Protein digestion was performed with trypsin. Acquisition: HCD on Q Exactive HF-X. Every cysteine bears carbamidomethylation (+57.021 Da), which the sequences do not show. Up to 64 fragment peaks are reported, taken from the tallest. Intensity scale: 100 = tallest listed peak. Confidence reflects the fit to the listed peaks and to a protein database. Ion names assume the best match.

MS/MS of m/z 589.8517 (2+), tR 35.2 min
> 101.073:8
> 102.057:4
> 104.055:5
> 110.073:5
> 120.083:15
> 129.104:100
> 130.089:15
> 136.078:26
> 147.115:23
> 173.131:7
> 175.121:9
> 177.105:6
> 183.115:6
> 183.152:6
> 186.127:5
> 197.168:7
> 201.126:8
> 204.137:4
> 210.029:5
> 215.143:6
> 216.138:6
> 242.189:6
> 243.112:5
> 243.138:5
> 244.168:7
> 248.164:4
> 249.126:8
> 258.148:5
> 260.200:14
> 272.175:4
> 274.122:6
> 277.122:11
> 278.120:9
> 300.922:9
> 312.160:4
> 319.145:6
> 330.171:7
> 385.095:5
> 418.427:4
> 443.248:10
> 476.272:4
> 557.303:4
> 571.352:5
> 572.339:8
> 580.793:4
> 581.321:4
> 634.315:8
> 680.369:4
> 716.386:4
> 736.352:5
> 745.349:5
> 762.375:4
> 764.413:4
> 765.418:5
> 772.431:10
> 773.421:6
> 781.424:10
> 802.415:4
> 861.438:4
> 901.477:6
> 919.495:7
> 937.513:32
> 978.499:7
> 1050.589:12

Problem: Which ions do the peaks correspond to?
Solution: 147.115 (y1) | 260.200 (y2) | 680.369 (y5) | 781.424 (y6) | 937.513 (y8) | 1050.589 (y9) | 242.189 (b2) | 919.495 (b8) | 129.104 (y1-H2O) | 130.089 (y1-NH3) | 772.431 (b7-H2O) | 773.421 (b7-NH3) | 901.477 (b8-H2O) | 258.148 (internal GVT) | 101.073 (imm(Q)) | 102.057 (imm(E)) | 136.078 (imm(Y))

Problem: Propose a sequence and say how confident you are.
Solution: KIGVTYQEIK - confident

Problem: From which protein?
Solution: ABC transporter permease (MX635_07635, A0AAW8RDI7, Carnobacterium divergens), residues 585 to 594 (other genes whose proteins hold it: 1).

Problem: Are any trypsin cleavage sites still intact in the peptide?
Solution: Missed cleavages: 1; C-terminal to K1.